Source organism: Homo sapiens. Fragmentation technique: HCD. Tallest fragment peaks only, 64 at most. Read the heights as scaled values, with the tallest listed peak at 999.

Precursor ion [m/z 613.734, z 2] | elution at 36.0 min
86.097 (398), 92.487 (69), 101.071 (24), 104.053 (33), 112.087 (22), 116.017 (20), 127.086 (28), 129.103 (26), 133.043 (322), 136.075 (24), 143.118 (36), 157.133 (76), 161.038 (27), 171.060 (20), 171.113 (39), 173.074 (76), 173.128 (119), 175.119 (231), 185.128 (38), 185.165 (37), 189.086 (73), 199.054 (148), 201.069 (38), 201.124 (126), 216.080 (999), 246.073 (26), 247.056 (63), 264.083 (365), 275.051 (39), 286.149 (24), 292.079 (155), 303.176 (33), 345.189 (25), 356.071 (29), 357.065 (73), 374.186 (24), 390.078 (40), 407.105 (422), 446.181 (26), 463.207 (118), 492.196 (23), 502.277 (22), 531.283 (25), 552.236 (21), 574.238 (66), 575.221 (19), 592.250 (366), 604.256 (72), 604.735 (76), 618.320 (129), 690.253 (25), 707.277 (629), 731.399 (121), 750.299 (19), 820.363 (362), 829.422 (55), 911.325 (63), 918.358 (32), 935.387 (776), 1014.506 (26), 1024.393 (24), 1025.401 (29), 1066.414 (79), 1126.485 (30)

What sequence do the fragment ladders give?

Taking the precursor at m/z 613.734 with its charge of 2+, we get a neutral mass of 1225.453 Da.

y series | from C-terminus | start H2O + H+ (19.018):
y1 175.119: +156.101 = R
y2 303.176: +128.057 = Q
y3 463.207: +160.031 = C(+57.02)
y4 592.250: +129.043 = E
y5 707.277: +115.027 = D
y6 820.363: +113.086 = L/I
y7 935.387: +115.024 = D
Last y ion to MH+: 291.07 = a gap that could be C(+57.02) + M

b series read N-terminus first; origin at a proton (1.007):
b2 292.079: +291.072 = a gap that could be C(+57.02) + M
b3 407.105: +115.026 = D

From these steps alone: <gap 291.072>DLDEC(+57.02)QR. L stands for leucine or isoleucine, which have the same mass.

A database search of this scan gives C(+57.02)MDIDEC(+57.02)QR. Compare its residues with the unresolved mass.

C(+57.02)M accounts for the 291.072 gap (calc. 291.071).
Total: 1225.453 Da calculated, 1225.453 Da from the precursor.

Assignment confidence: very high
Ion assignments:
- 175.119: y1
- 303.176: y2
- 463.207: y3
- 592.250: y4
- 707.277: y5
- 820.363: y6
- 935.387: y7
- 292.079: b2
- 407.105: b3
- 286.149: y2-NH3
- 446.181: y3-NH3
- 574.238: y4-H2O
- 575.221: y4-NH3
- 690.253: y5-NH3
- 918.358: y7-NH3
- 133.043: a1
- 264.083: a2
- 86.097: L/I immonium
- 101.071: Q immonium
- 104.053: M immonium
- 112.087: R-NH3 immonium